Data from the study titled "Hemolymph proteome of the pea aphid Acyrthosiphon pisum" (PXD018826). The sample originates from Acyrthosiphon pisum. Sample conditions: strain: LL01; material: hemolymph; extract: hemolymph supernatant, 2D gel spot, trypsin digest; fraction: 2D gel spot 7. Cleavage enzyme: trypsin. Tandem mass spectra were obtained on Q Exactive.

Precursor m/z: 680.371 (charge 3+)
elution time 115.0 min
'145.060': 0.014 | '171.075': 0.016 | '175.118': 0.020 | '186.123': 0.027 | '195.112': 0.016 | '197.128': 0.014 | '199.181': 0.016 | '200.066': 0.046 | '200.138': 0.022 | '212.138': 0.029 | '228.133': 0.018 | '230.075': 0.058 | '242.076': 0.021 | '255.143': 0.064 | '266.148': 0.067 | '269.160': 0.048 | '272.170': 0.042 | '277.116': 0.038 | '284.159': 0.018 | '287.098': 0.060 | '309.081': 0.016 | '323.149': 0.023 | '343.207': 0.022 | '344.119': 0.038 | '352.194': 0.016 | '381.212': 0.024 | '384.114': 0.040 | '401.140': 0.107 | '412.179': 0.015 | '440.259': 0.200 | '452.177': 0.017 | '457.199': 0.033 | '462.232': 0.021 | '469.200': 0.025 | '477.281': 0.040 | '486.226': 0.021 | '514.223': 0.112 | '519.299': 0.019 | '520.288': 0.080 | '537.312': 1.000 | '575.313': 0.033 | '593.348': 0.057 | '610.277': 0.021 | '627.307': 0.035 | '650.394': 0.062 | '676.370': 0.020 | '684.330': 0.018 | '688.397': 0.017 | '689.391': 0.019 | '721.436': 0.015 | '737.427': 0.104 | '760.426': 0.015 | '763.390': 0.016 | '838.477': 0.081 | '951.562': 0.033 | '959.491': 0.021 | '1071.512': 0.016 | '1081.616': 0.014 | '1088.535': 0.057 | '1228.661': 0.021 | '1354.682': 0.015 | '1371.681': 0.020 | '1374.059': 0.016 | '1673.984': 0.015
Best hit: [Carbamidomethyl]-DNNLLGKFELTSIPPAPR
Assignment confidence: 0.70
Fragment ions:
'145.060': 0.014 "a1+" | '171.075': 0.016 "?" | '175.118': 0.020 "y1+" | '186.123': 0.027 "int GK" | '195.112': 0.016 "int PP" | '197.128': 0.014 "?" | '199.181': 0.016 "?" | '200.066': 0.046 "?" | '200.138': 0.022 "int NL-CO" | '212.138': 0.029 "?" | '228.133': 0.018 "int NL" | '230.075': 0.058 "?" | '242.076': 0.021 "?" | '255.143': 0.064 "y2-NH3+" | '266.148': 0.067 "int PPA" | '269.160': 0.048 "y5++" | '272.170': 0.042 "y2+" | '277.116': 0.038 "int FE" | '284.159': 0.018 "?" | '287.098': 0.060 "b2+" | '309.081': 0.016 "?" | '323.149': 0.023 "?" | '343.207': 0.022 "y3+" | '344.119': 0.038 "?" | '352.194': 0.016 "?" | '381.212': 0.024 "?" | '384.114': 0.040 "b3-NH3+" | '401.140': 0.107 "b3+" | '412.179': 0.015 "?" | '440.259': 0.200 "y4+" | '452.177': 0.017 "?" | '457.199': 0.033 "?" | '462.232': 0.021 "int GKFE" | '469.200': 0.025 "?" | '477.281': 0.040 "?" | '486.226': 0.021 "a4+" | '514.223': 0.112 "b4+" | '519.299': 0.019 "?" | '520.288': 0.080 "y5-NH3+" | '537.312': 1.000 "y5+" | '575.313': 0.033 "?" | '593.348': 0.057 "?" | '610.277': 0.021 "b5-NH3+" | '627.307': 0.035 "b5+" | '650.394': 0.062 "y6+" | '676.370': 0.020 "?" | '684.330': 0.018 "b6+" | '688.397': 0.017 "?" | '689.391': 0.019 "?" | '721.436': 0.015 "?" | '737.427': 0.104 "y7+" | '760.426': 0.015 "?" | '763.390': 0.016 "?" | '838.477': 0.081 "y8+" | '951.562': 0.033 "y9+" | '959.491': 0.021 "b8+" | '1071.512': 0.016 "b9-NH3+" | '1081.616': 0.014 "?" | '1088.535': 0.057 "b9+" | '1228.661': 0.021 "?" | '1354.682': 0.015 "?" | '1371.681': 0.020 "b12-H2O+" | '1374.059': 0.016 "?" | '1673.984': 0.015 "?"